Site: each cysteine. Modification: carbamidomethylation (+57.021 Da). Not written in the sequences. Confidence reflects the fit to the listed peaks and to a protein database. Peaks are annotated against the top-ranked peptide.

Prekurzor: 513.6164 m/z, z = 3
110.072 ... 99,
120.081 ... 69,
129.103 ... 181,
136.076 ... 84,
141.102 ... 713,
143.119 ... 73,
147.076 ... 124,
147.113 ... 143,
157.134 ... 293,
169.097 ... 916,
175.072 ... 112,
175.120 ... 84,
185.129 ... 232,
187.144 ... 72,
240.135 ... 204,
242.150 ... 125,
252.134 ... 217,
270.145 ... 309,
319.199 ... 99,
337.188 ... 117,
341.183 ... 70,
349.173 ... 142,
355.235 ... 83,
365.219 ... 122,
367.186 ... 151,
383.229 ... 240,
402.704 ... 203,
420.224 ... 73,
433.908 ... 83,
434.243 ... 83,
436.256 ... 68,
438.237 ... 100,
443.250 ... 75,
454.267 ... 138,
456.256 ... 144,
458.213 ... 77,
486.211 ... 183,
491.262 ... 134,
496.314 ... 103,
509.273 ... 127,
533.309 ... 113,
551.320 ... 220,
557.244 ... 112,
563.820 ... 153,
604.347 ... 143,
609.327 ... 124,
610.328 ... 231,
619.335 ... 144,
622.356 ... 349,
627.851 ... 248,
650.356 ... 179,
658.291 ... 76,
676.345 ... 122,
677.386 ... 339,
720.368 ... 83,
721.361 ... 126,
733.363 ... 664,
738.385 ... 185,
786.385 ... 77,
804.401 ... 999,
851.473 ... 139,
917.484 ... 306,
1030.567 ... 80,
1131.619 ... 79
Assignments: 110.072 is immonium H; 129.103 is y1-H2O; 136.076 is immonium Y; 141.102 is a2; 147.113 is y1; 157.134 is internal IA-CO; 169.097 is b2; 185.129 is internal IA; 240.135 is b3; 242.150 is internal IAG; 252.134 is internal PAT-H2O; 270.145 is internal PAT; 319.199 is y3; 337.188 is b4; 341.183 is internal APAT; 355.235 is internal LIAG; 367.186 is y7²⁺; 383.229 is internal PATL; 402.704 is y8²⁺; 433.908 is y13³⁺; 434.243 is y13³⁺ iso1; 438.237 is internal PAPAT; 456.256 is y4; 491.262 is b6-H2O; 496.314 is internal PATLI; 509.273 is b6; 551.320 is internal PAPATL; 604.347 is b7-H2O; 622.356 is b7; 650.356 is y13²⁺; 676.345 is y6; 733.363 is y7; 786.385 is y8-H2O; 804.401 is y8; 917.484 is y9; 1030.567 is y10; 1131.619 is y11
Call: APAPATLIAGGYHATK (very strong)
Modifications: none
Matched intensity: 71%
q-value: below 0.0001
Protein match: Iron-regulated protein (GPY51_00955, A0A6L9JE22)
Location: 236-251
Stretches of unproven order: A1-P2, G11-Y12, A14-T15

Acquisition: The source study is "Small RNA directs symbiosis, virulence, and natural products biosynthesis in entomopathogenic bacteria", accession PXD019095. In terms of species, the sample is from Photorhabdus laumondii. The proteins had been digested by trypsin. MS used: Q Exactive.